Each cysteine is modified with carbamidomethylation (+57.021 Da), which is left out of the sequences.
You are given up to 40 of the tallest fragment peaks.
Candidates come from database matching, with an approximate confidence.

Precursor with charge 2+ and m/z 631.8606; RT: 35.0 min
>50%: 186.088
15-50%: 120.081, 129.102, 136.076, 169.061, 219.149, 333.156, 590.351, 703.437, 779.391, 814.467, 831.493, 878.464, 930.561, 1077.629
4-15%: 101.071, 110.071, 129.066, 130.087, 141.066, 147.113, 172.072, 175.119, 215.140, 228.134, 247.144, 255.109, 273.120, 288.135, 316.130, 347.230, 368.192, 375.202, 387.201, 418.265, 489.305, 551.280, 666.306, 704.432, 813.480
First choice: GQFVQITAASLK
Estimated probability: 99%
Elemental formula: C57H95N15O17
Precursor error: +2.9 ppm
Matched intensity: 78%
Bond coverage: 9 of 11
From protein: Inosine-5'-monophosphate dehydrogenase (guaB, B0MGB3)
Protein positions: 453-464
Stretches of unproven order: G1-Q2, S10-L11
Matched peaks:
ion	m/z
imm Q	101.071
imm F	120.081
y1-H2O	129.102
y1-NH3	130.087
y1	147.113
b2-NH3	169.061
b2	186.088
internal IT	215.140
internal FV-CO	219.149
internal VQ	228.134
internal FV	247.144
b3-NH3	316.130
b3	333.156
y3	347.230
internal QFV	375.202
y4	418.265
y5	489.305
y6	590.351
y7	703.437
y8-H2O	813.480
y8-NH3	814.467
y8	831.493
y9	930.561
y10	1077.629
Another precursor seems to contribute: GNTLVIDGAEFK (2+), giving b2 172.072, b3 273.120, y5 551.280, y6 666.306, y7 779.391, y8 878.464

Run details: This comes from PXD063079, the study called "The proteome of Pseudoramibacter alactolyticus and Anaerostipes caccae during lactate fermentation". Organisms in this study: Anaerostipes caccae and Pseudoramibacter alactolyticus. Recorded for this sample: material: cells; time: mid-exponential phase. Digested with trypsin. Fragmentation by HCD; spectra measured on Q Exactive.